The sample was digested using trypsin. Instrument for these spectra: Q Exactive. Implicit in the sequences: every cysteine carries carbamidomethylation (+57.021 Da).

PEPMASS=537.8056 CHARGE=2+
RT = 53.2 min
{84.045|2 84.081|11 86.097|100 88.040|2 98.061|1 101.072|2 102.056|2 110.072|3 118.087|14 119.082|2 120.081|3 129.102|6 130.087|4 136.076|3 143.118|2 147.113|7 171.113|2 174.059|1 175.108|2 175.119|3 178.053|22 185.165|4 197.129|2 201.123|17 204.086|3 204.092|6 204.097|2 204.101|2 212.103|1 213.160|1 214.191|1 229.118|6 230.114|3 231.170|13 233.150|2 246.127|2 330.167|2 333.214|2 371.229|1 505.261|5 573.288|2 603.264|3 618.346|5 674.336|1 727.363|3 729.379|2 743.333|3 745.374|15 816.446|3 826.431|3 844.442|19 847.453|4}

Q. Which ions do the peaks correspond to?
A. 84.05 imm E-H2O, 84.08 imm K-NH3, 86.10 imm L/I, 88.04 imm D, 102.06 imm E, 118.09 y1, 143.12 internal AV-CO, 171.11 internal AV, 213.16 y2-H2O, 214.19 a2, 231.17 y2, 330.17 internal LES, 371.23 b3, 573.29 b5, 674.34 b6, 727.36 b7-H2O, 745.37 b7, 816.45 a8, 826.43 b8-H2O, 844.44 b8

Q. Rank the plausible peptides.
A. KLESDTAVIV (99%)

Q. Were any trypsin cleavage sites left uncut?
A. 1 found, after K1.